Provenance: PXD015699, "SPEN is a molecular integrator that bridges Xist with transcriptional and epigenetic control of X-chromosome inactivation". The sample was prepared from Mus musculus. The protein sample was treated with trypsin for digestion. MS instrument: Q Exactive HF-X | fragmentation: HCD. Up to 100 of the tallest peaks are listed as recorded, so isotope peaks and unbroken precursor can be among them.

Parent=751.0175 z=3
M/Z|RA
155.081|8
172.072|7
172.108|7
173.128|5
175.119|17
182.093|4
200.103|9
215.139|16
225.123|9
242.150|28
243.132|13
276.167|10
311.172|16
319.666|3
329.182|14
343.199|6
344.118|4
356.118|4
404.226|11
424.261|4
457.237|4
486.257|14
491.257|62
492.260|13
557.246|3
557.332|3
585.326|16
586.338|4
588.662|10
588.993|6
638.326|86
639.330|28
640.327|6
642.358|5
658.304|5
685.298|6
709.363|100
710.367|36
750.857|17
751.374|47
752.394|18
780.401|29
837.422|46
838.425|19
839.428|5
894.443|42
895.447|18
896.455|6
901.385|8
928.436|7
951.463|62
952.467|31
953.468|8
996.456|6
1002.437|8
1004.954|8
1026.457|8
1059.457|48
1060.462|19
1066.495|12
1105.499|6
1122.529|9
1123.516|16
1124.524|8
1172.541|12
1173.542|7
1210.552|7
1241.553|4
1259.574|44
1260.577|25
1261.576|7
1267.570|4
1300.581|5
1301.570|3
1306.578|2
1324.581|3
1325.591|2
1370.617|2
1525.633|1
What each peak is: 172.072 internal GN, 175.119 y1, 200.103 internal GAA, 215.139 a2, 225.123 b2-H2O, 243.132 b2, 276.167 y2, 319.666 y5++, 343.199 internal KDV, 404.226 y3, 486.257 b4, 491.257 y4, 492.260 y4 isotope, 557.332 a5, 585.326 b5, 638.326 y5, 639.330 y5 isotope, 640.327 y5 2nd isotope, 709.363 y6, 710.367 y6 isotope, 780.401 y7, 837.422 y8, 838.425 y8 isotope, 839.428 y8 2nd isotope, 894.443 y9, 895.447 y9 isotope, 896.455 y9 2nd isotope, 951.463 y10, 952.467 y10 isotope, 953.468 y10 2nd isotope, 1004.954 y22++, 1066.495 y11, 1105.499 y12-H2O, 1123.516 y12, 1124.524 y12 isotope, 1210.552 y13, 1267.570 y14, 1300.581 b14, 1306.578 y15-H2O, 1324.581 y15, 1325.591 y15 isotope
Leading candidate: IEKDVGGNNGGSGN[Deamidated]GGGAAFSQTR
Reliability: 98%
Elemental formula: C90H143N31O37; Backbone bonds with an ion: 18 of 23; Protein match: Transcription factor Sp1 (Sp1, O89090); Precursor neutral mass: 2250.031 Da; Residues whose order the peaks leave open: I1-E2, K3-D4, G6-N9